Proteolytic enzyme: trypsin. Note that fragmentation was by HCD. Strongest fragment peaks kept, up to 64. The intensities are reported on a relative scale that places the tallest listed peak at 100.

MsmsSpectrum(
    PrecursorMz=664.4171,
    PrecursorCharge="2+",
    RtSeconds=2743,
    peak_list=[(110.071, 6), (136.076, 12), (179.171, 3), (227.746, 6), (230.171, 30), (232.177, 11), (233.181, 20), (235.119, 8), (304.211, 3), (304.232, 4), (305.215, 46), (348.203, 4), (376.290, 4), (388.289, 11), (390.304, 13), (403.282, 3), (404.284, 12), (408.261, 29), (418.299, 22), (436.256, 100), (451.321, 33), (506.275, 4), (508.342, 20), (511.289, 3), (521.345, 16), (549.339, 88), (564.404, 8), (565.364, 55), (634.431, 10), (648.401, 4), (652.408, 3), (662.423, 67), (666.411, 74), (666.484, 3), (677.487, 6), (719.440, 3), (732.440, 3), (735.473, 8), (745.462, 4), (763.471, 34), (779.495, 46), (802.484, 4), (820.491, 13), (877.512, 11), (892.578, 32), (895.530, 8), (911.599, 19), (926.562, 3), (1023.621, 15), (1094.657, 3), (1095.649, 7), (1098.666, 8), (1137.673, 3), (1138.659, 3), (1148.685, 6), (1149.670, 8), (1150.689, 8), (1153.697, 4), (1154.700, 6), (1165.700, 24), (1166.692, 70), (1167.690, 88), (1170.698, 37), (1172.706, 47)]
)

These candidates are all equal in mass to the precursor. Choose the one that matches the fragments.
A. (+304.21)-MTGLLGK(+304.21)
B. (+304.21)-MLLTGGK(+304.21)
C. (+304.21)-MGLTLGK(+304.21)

Candidate B: (+304.21)-MLLTGGK(+304.21). A count of matched b and y ions gives 6 for A, 12 for B and 6 for C.

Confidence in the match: 99%
Annotated peaks:
305.215 cleaved tag
408.261 a1
436.256 b1
451.321 y1
508.342 y2
521.345 a2
549.339 b2
565.364 y3
634.431 a3
648.401 y4-H2O
662.423 b3
666.411 y4
735.473 a4
745.462 b4-H2O
763.471 b4
779.495 y5
802.484 b5-H2O
820.491 b5
877.512 b6
892.578 y6